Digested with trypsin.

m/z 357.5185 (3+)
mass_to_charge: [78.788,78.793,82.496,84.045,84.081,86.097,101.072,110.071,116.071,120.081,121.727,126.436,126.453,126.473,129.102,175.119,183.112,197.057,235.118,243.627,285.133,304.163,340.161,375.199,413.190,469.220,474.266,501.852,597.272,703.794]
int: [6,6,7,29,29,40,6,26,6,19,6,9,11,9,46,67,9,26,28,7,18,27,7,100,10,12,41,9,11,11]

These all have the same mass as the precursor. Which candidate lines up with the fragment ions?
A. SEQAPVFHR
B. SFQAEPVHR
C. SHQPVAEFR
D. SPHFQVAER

Option D. How many b and y ions does each candidate match? 1 for A, 1 for B, 1 for C and 6 for D.

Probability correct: 0.99
Annotated peaks: y3 at 375.199; y1 at 175.119; y4 at 474.266; imm E-H2O at 84.045; int(PH) at 235.118; y2 at 304.163; imm H at 110.071; imm F at 120.081; int(HF) at 285.133; b4 at 469.220; b5 at 597.272; int(HFQ) at 413.190; b6-NH3^2 at 340.161; imm Q at 101.072